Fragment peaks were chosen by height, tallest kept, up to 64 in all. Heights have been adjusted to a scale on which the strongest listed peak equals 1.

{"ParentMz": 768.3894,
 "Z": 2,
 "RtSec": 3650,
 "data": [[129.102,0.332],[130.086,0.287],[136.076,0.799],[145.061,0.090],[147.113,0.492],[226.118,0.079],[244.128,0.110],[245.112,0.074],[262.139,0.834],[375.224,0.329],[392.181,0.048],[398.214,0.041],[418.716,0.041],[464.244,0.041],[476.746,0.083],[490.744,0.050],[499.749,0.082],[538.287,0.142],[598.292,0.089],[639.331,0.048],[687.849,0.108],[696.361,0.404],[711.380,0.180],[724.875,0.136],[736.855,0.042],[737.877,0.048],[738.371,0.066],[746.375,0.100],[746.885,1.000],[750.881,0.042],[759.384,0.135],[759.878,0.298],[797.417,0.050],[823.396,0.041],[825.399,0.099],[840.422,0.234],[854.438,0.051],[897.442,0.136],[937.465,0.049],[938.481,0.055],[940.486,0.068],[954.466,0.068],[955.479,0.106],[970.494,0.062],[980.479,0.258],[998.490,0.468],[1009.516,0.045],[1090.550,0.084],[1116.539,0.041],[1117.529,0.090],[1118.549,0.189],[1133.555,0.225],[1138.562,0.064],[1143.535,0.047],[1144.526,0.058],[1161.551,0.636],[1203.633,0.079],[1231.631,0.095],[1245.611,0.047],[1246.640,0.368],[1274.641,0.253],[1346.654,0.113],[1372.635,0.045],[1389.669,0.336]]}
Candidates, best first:
1) [Carbamyl]-TPREAIEGTYIDK (prob. 80%)
Observed mass: 1534.764 Da
Fragment annotation:
129.10  y1-H2O
130.09  y1-NH3
136.08  imm. Y
145.06  b1
147.11  y1
244.13  y2-H2O
245.11  y2-NH3
262.14  y2
375.22  y3
392.18  internal YID
398.21  b3
490.74  b9-H2O²⁺
499.75  b9²⁺
538.29  y4
598.29  b5
639.33  y5
687.85  y12-NH3²⁺
696.36  y6
711.38  b6
759.38  precursor-H2O²⁺
759.88  precursor-NH3²⁺
823.40  b7-NH3
825.40  y7
840.42  b7
897.44  b8
938.48  y8
970.49  a9
980.48  b9-H2O
998.49  b9
1009.52  y9
1133.56  a10
1138.56  y10
1143.54  b10-H2O
1144.53  b10-NH3
1161.55  b10
1246.64  a11
1274.64  b11
1372.64  b12-NH3
1389.67  b12

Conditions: The sample was prepared from Trichoplusia ni. Recorded for this sample: strain: High Five cells; material: purified recombinant human UBR4/KCMF1/CALM1 complex with copurified insect proteins; extract: HisTrap affinity and size-exclusion purification. The digestion used trypsin. Instrument: Orbitrap Exploris 480 (fragmentation by HCD).